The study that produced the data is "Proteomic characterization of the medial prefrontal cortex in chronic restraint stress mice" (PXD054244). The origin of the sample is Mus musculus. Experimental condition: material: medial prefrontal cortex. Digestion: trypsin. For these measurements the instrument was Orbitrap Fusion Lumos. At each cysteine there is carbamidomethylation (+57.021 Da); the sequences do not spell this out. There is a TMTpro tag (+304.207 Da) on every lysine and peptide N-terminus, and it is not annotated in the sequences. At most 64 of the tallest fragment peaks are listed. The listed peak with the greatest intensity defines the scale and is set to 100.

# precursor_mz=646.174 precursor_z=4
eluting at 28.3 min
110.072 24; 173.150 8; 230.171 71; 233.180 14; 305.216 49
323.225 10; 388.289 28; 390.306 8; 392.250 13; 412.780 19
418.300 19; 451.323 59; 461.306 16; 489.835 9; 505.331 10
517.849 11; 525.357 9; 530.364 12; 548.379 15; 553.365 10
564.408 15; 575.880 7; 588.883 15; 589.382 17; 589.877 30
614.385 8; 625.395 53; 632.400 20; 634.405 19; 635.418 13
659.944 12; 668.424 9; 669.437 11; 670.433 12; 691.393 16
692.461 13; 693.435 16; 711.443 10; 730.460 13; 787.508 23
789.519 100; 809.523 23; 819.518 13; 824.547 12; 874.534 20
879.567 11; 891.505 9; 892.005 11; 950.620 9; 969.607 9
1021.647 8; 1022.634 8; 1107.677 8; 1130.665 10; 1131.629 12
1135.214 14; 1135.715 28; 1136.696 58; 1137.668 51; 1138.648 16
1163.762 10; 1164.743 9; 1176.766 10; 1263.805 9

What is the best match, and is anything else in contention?
1. SKPLAASPKPGALK (confidence 0.99)

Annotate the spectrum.
* 789.519 = y5
* 451.323 = y1
* 305.216 = whole tag
* 632.400 = b7++
* 412.780 = b2++
* 589.382 = b6++ iso1
* 461.306 = b3++
* 588.883 = b6++
* 564.408 = y2
* 392.250 = b1
* 692.461 = y4
* 730.460 = y9-NH3++
* 824.547 = b2
* 659.944 = y7++
* 517.849 = b4++
* 879.567 = y12++
* 553.365 = b5++
* 1176.766 = b6
* 1263.805 = b7

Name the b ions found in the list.
b1, b2, b3, b4, b5, b6 and b7.

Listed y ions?
y1, y2, y4, y5, y7 and y12.

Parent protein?
Microtubule-associated protein 1B (Map1b, P14873), residues 2261 to 2274.